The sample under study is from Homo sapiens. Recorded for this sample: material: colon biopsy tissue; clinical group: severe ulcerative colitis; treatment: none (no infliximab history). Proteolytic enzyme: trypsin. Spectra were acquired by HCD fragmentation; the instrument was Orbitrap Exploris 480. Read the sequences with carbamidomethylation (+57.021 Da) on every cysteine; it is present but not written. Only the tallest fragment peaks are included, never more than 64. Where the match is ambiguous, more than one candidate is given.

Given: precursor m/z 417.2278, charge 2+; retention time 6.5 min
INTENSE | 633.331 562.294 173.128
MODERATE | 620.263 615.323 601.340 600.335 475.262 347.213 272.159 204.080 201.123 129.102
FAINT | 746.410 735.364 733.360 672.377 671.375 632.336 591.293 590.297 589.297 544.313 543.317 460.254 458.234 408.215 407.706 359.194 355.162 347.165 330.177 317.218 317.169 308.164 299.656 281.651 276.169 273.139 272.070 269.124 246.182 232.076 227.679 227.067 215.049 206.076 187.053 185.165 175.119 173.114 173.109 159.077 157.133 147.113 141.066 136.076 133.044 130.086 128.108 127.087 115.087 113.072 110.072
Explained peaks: y1 (175.119); y2 (276.169); y4 (475.262); y5 (562.294); y5++ (281.651); y6 (633.331); y6++ (317.169); y7 (746.410); b2 (201.123); b3 (272.159); b4 (359.194); y3-NH3 (330.177); y4-NH3 (458.234); y5-NH3++ (273.139); y6-H2O (615.323); y6-H2O++ (308.164); a2 (173.128); int(AS-H2O) (141.066); int(AS) (159.077)
Assignment: SLASQATR
Conf.: 99%
Formula: C33H60N12O13
Calculated mass: 832.4403 Da
Mass error: +0.9 ppm
Intensity explained: 69%
Protein match: ADP-ribosylation factor GTPase-activating protein 3 (ARFGAP3, Q9NP61)
Precursor neutral mass: 832.441 Da
Apparently also in the isolation window: CAGPEAVK/2 at m/z 416.20, with y1 (147.113); b2 (232.076); y2 (246.182); y3 (317.218); y5 (543.317); y6 (600.335); y7 (671.375)